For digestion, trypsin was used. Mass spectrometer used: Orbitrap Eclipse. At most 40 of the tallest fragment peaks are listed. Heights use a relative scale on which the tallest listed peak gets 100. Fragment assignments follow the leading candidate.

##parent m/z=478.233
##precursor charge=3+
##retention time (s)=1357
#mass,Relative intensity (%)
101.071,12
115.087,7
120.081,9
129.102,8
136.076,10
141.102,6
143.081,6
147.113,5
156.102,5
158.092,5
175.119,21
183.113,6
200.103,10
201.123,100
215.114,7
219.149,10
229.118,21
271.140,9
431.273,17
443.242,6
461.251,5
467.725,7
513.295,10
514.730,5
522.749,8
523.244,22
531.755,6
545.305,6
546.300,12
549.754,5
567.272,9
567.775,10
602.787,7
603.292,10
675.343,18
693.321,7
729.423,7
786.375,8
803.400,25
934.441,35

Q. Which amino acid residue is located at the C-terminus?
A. It is arginine (R).

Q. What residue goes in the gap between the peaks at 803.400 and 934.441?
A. The observed gap, 131.041, agrees with the residue mass of methionine (M), 131.040.

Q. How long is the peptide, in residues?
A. The peptide is 12 residues long.

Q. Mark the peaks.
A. {"175.119": "y1 +R", "431.273": "y3 +KQ", "546.300": "y4 +D", "675.343": "y5 +E", "803.400": "y6 +Q", "934.441": "y7 +M", "467.725": "y7 2+", "531.755": "y8 2+ +Q", "567.272": "y9 2+ +A", "602.787": "y10 2+ +A", "229.118": "b2 +DL", "158.092": "y1-NH3", "786.375": "y6-NH3", "522.749": "y8-H2O 2+", "523.244": "y8-NH3 2+", "201.123": "a2", "115.087": "internal AA-CO", "143.081": "internal AA", "200.103": "internal AQ", "271.140": "internal AAQ", "101.071": "immonium Q", "567.775": "y9 2+ iso1", "603.292": "y10 2+ iso1"}

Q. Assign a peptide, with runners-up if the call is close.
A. DLAAQMQEDKQR (near certain)

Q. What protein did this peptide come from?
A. Formin FRM1 (FRM1, S8F5G6), residues 964 to 975.